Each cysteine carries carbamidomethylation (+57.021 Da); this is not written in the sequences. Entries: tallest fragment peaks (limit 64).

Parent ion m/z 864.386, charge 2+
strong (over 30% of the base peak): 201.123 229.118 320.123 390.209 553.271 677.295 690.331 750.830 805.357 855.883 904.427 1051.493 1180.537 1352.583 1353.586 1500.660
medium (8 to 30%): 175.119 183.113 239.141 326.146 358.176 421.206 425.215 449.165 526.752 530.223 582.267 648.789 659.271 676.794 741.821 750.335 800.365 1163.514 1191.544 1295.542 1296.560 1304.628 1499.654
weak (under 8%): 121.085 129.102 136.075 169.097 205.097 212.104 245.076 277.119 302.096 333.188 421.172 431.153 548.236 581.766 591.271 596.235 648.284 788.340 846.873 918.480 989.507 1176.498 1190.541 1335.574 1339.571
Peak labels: immonium Y at 136.075, y_1+ at 175.119, a_2+ at 201.123, FG internal at 205.097, b_2+ at 229.118, DE internal at 245.076, EF internal at 277.119, GDE internal at 302.096, FGD internal at 320.123, y_3+ at 333.188, b_3-H2O+ at 358.176, y_4+ at 390.209, FGDE internal at 449.165, b_5-H2O+ at 530.223, b_5+ at 548.236, y_5+ at 553.271, y_10-H2O++ at 581.766, y_11++ at 648.284, y_11++ isotope at 648.789, b_6-H2O+ at 659.271, y_12++ at 676.794, y_6+ at 690.331, y_13-NH3++ at 741.821, y_13++ at 750.335, y_7+ at 805.357, y_8+ at 904.427, y_9+ at 1051.493, y_10-NH3+ at 1163.514, y_10+ at 1180.537, y_12+ at 1352.583, y_12+ isotope at 1353.586, y_13+ at 1499.654
Proposed peptide: EVFGDEFVDHYGGTR, 0.99
Elemental formula: C77H106N20O26
Bond coverage: 12 of 14
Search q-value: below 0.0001
Source protein: Glutamine synthetase (SMACR_05987, A0A8S8ZW67)
Organism: Sordaria macrospora
Measured neutral mass: 1726.757 Da
Residues whose order the peaks leave open: E1-V2, G13-T14

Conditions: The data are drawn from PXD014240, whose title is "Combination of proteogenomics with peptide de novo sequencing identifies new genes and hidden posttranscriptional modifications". Sample organism: Sordaria macrospora. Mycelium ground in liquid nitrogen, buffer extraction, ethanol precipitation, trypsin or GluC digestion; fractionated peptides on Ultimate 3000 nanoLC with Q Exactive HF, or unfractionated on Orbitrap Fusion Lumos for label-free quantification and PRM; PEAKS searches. Conditions of this sample: strain: R19027 (wild type); genotype: wild type; genome: PRJNA391581; material: mycelium; time: 7 days; medium: BMM liquid medium; method: trypsin digestion, pH 8. enzyme=trypsin.